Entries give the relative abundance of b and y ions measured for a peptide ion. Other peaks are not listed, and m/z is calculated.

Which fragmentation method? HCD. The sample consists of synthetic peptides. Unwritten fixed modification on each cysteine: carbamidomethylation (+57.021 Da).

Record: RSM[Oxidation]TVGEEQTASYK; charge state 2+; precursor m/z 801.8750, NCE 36
147.113 88 y1
244.140 4 b2
310.176 98 y2
389.182 7 b7++
391.176 6 b3
397.208 100 y3
453.703 16 b8++
468.245 44 y4
492.223 5 b4
517.732 5 b9++
568.256 35 b10++
569.293 34 y5
591.292 53 b5
648.313 16 b6
697.352 5 y6
777.356 67 b7
826.394 5 y7
906.399 64 b8
1012.458 12 y9
1034.457 45 b9
1111.527 8 y10
1135.505 13 b10
1206.542 20 b11
1212.574 25 y11
1293.574 25 b12

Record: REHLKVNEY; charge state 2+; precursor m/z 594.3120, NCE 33
182.081 15 y1
286.151 16 b2
311.124 8 y2
332.698 35 b5++
382.232 49 b6++
423.210 47 b3
425.167 16 y3
439.254 46 b7++
503.775 77 b8++
536.294 91 b4
652.330 22 y5
664.389 100 b5
763.457 63 b6
765.414 5 y6
877.500 24 b7
902.473 7 y7
1006.543 6 b8

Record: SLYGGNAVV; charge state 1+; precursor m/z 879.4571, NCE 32
201.123 26 b2
217.155 10 y2
288.192 1 y3
364.187 12 b3
421.208 9 b4
478.230 9 b5
516.278 2 y6
592.273 17 b6
663.310 100 b7
679.341 5 y7
762.378 13 b8

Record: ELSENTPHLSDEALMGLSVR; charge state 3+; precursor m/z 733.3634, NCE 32
175.119 12 y1
243.134 15 b2
274.187 3 y2
330.166 2 b3
331.686 4 y6++
361.219 16 y3
388.228 1 y7++
459.209 1 b4
474.303 12 y4
531.325 100 y5
573.251 1 b5
612.281 1 b11++
662.365 86 y6
676.802 1 b12++
712.320 1 b13++
714.369 19 y13++
762.896 36 y14++
775.449 31 y7
813.419 4 y15++
846.487 14 y8
870.441 7 y16++
908.411 1 b8
919.435 3 b17++
934.962 4 y17++
975.529 12 y9
978.478 38 y18++
1021.495 1 b9
1035.020 1 y19++
1090.556 9 y10
1177.588 30 y11
1290.672 17 y12
1352.596 1 b12
1423.634 3 b13
1427.731 4 y13
1524.784 8 y14
1536.718 1 b14

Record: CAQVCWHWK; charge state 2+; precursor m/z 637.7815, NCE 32
147.113 30 y1
232.075 80 b2
333.192 61 y2
360.134 100 b3
459.202 15 b4
470.251 54 y3
522.248 6 y7++
557.766 6 y8++
656.330 29 y4
816.361 97 y5
915.429 84 y6
942.371 11 b7
1043.488 56 y7
1114.525 21 y8

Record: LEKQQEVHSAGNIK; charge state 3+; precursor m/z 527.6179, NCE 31
147.113 30 y1
243.134 27 b2
363.698 25 y7++
413.233 22 y8++
496.762 9 b8++
502.298 12 y5
541.783 12 y10++
589.330 53 y6
605.812 21 y11++
661.328 39 b12++
669.860 100 y12++
717.870 10 b13++
726.389 31 y7
756.389 11 b6

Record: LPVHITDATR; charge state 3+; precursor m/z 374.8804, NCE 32
175.119 60 y1
211.144 7 b2
276.167 11 y2
347.204 43 y3
407.214 80 y7++
447.271 15 b4
456.749 10 y8++
462.231 39 y4
505.275 12 y9++
563.278 100 y5
676.362 92 y6
813.421 41 y7